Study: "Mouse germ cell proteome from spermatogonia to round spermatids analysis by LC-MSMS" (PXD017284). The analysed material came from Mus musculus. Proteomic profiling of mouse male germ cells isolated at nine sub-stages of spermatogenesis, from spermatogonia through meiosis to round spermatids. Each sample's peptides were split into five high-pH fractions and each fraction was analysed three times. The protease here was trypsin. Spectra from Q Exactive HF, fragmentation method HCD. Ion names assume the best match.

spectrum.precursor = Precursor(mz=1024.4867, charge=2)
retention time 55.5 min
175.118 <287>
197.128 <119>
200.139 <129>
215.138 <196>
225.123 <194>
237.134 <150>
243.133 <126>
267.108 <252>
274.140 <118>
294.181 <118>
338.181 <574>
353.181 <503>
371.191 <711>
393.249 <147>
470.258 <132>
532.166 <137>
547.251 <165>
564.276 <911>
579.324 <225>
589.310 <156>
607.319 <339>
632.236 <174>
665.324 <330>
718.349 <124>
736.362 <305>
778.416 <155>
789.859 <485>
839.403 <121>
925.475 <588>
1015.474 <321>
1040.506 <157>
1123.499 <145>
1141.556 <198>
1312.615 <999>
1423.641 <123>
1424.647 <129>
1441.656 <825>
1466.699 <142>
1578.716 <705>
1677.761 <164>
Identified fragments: 175.12 is y1+ +R, 338.18 is y2+ +Y, 564.28 is y4+ +PE, 665.32 is y5+ +T, 778.42 is y6+ +L, 925.48 is y7+ +F, 1040.51 is y8+ +D, 1141.56 is y9+ +T, 1312.62 is y11+ +GN, 1441.66 is y12+ +E, 1578.72 is y13+ +H, 789.86 is y13++, 839.40 is y14++ +V, 243.13 is b2+ +EL, 371.19 is b3+ +Q, 470.26 is b4+ +V, 607.32 is b5+ +H, 736.36 is b6+ +E, 1123.50 is b10+, 547.25 is y4-NH3+, 1423.64 is y12-H2O+, 225.12 is b2-H2O+, 353.18 is b3-H2O+, 589.31 is b5-H2O+, 718.35 is b6-H2O+, 1466.70 is b13-H2O+, 215.14 is a2+, 579.32 is a5+, 1015.47 is parent-H2O++, 237.13 is internal VH, 267.11 is internal HE, 1424.65 is y12-H2O+ 13C
Possible sequences:
  ELQVHEGNTDFLTPEYR: 99%
Chemical formula: C90H134N24O31
Share of listed intensity explained: 91%
Backbone bonds with an ion: 13 of 16
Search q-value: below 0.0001
Species: Mus musculus
Measured neutral mass: 2046.959 Da
Residues the ladder does not order: E1-L2, G7-N8, P14-E15